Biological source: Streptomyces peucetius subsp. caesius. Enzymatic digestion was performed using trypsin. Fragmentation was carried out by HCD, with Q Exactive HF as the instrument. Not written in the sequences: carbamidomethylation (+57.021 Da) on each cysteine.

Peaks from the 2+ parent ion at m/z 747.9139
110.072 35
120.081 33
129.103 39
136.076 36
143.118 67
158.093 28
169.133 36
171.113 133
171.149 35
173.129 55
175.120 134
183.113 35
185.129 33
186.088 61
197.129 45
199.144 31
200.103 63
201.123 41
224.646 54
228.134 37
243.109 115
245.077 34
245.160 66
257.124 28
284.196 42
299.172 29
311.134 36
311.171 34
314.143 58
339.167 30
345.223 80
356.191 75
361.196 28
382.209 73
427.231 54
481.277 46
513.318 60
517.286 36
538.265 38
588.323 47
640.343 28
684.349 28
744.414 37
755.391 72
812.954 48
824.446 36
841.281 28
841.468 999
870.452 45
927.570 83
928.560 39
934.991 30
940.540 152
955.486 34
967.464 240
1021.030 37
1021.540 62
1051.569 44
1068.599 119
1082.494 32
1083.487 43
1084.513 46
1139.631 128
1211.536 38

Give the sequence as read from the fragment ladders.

Precursor m/z 747.9139 at 2+ works out to 1493.813 Da neutral mass.

y fragments, read from the C-terminus, starting with one water and one proton (19.018):
y1 175.120: +156.102 = R
y2 361.196: +186.076 = W
y? 517.286: +156.090 = a gap, perhaps R, or G + V
y? 588.323: +71.037 = A
y? 744.414: +156.091 = a gap, perhaps R, or G + V
y? 841.468: +97.054 = P
y? 940.540: +99.072 = V
y? 1068.599: +128.059 = Q
y? 1139.631: +71.032 = A
Last y ion to whole peptide (MH+): 355.19 = a gap, not read here

b ladder, read from the N-terminal end, beginning with a proton (1.007):
b2 171.113: +170.106 = a gap, perhaps A + V, or G + L/I
b3 228.134: +57.021 = G
b4 356.191: +128.057 = Q
b5 427.231: +71.040 = A

From these steps alone: (170.106 Da)GQAQVP(156.091 Da)A(156.090 Da)WR.

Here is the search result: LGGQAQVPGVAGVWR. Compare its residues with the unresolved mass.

- LG: calculated 170.106, observed 170.106
- GV: calculated 156.090, observed 156.091
- GV: calculated 156.090, observed 156.090
Calculated mass 1493.810 Da; observed 1493.813 Da.

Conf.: 99%
Peaks accounted for:
y1 +R: 175.120
y2 +W: 361.196
y4 +GV: 517.286
y5 +A: 588.323
y7 +GV: 744.414
y8 +P: 841.468
y9 +V: 940.540
y10 +Q: 1068.599
y11 +A: 1139.631
b2 +LG: 171.113
b3 +G: 228.134
b4 +Q: 356.191
b5 +A: 427.231
y1-NH3: 158.093
y8-NH3: 824.446
y10-NH3: 1051.569
b4-NH3: 339.167
b6-NH3: 538.265
a2: 143.118
int VP-CO: 169.133
int GQ: 186.088
int VP: 197.129
int QA: 200.103
int GGQ: 243.109
int GQA: 257.124
int AQV: 299.172
int GGQA: 314.143
int QVPG: 382.209
int PGVAGV: 481.277